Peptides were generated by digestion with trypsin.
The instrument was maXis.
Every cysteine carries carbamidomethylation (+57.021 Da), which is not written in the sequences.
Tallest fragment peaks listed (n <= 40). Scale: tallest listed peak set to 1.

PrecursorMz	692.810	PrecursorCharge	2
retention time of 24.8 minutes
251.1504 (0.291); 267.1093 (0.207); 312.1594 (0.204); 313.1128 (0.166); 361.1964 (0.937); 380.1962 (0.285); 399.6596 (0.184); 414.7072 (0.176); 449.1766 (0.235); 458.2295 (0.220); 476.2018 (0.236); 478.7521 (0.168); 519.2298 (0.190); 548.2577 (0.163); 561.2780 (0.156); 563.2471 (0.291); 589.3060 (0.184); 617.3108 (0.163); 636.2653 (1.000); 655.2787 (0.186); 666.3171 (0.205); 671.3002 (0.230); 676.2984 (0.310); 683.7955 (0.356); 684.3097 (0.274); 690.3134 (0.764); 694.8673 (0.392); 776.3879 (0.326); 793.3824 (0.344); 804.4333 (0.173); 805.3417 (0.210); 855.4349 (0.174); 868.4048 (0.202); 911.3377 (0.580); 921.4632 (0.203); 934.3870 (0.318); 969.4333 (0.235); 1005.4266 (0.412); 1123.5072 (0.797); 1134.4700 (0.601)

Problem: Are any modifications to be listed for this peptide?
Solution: Modifications to report: none.

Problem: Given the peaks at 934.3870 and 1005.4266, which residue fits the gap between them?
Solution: The difference is 71.0396, which corresponds to alanine (A), residue mass 71.0371.

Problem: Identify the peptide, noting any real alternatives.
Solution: IHEAEEEADWR (99%)

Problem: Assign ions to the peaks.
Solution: {"b2": 251.1504, "y2": 361.1964, "b3": 380.1962, "y10^2": 636.2653, "y5": 676.2984, "parent-18^2": 683.7955, "parent-17^2": 684.3097, "y6": 805.3417, "y7": 934.3870, "y8": 1005.4266, "y9": 1134.4700}

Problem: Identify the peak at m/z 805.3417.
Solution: m/z 805.3417 is labelled y6, which refers to the last 6 residues (EEADWR), charge 1+.

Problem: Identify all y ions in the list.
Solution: y2, y5, y6, y7, y8, y9 and y10.

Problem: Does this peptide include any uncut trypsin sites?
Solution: Missed cleavages: none.

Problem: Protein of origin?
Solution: Small ribosomal subunit protein mS77 (rPPR2) (NFD5, Q8LEZ4), residues 299 to 309; the same sequence is also encoded elsewhere (other genes: 4).